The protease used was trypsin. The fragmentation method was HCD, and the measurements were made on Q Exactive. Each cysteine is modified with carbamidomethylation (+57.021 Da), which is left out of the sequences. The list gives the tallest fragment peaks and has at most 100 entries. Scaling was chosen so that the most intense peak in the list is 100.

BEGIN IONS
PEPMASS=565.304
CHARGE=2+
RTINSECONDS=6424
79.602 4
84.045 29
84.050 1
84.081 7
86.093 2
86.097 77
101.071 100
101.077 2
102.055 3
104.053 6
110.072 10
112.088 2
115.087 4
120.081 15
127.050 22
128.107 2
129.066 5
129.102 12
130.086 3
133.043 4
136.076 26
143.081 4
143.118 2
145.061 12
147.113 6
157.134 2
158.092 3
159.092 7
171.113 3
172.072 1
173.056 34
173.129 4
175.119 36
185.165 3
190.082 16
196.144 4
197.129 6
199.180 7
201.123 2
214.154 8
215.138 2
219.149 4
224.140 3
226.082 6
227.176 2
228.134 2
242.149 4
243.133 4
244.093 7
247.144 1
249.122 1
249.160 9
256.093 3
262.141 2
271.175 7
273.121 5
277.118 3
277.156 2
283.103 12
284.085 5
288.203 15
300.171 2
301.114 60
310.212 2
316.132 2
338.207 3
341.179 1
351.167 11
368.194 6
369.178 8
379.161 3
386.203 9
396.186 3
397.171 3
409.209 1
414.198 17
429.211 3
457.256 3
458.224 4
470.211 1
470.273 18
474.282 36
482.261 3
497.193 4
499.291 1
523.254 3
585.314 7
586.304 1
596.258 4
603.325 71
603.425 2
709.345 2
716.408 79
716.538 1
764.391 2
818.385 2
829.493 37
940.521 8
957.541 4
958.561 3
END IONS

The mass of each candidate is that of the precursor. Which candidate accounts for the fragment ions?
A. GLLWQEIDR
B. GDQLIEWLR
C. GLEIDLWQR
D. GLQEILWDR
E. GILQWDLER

Answer: B (GDQLIEWLR). Matched b and y ions per candidate: 3 for A, 9 for B, 2 for C, 2 for D and 2 for E.

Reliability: near certain, 99%
Assigned peaks: 84.045 is imm(E-H2O), 86.097 is imm(L/I), 101.071 is imm(Q), 102.055 is imm(E), 112.088 is imm(R-NH3), 145.061 is a2, 158.092 is y1-NH3, 159.092 is imm(W), 173.056 is b2, 175.119 is y1, 199.180 is int. LI-CO, 214.154 is int. QL-CO, 215.138 is int. IE-CO, 227.176 is int. LI, 242.149 is int. QL, 243.133 is int. IE, 244.093 is int. DQ, 271.175 is y2-NH3, 273.121 is a3, 283.103 is b3-H2O, 284.085 is b3-NH3, 288.203 is y2, 300.171 is int. WL, 301.114 is b3, 316.132 is int. EW, 386.203 is a4, 396.186 is b4-H2O, 397.171 is b4-NH3, 414.198 is b4, 429.211 is int. IEW, 457.256 is y3-NH3, 470.273 is y7-H2O 2+, 474.282 is y3, 585.314 is y4-H2O, 603.325 is y4, 716.408 is y5, 829.493 is y6, 940.521 is y7-NH3